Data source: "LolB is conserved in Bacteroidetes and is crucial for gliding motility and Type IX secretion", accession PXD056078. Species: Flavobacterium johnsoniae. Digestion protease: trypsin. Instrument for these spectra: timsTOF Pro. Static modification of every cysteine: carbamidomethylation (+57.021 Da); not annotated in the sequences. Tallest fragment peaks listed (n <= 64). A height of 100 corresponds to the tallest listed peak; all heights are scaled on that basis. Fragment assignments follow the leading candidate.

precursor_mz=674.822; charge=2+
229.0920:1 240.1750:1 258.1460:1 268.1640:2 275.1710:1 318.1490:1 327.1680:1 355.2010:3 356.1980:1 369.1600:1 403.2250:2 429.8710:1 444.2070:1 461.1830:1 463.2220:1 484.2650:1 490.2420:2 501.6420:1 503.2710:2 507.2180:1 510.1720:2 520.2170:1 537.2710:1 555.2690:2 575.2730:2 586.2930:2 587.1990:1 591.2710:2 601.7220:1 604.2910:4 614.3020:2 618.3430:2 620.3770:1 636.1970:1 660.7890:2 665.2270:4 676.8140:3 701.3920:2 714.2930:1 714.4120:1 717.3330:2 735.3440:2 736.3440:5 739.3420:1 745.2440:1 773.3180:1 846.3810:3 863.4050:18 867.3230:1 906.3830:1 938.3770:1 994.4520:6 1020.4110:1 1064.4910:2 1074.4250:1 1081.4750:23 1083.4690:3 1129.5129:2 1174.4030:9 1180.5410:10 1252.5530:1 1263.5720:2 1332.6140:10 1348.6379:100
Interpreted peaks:
240.1750  a(3)
258.1460  y(3)-NH3
268.1640  b(3)
275.1710  y(3)
318.1490  VSM internal
355.2010  b(4)
403.2250  y(4)
461.1830  QMNS internal
586.2930  y(6)-H2O
614.3020  b(6)
717.3330  y(7)-H2O
735.3440  y(7)
846.3810  y(8)-NH3
863.4050  y(8)
994.4520  y(9)
1081.4750  y(10)
1180.5410  y(11)
1348.6379  precursor
Peptide: PAVSMQMNSQGAK (99%)
Modified residues: none
Chemical formula: C54H93N17O19S2
Intensity explained: 66%
Measured neutral mass: 1347.629 Da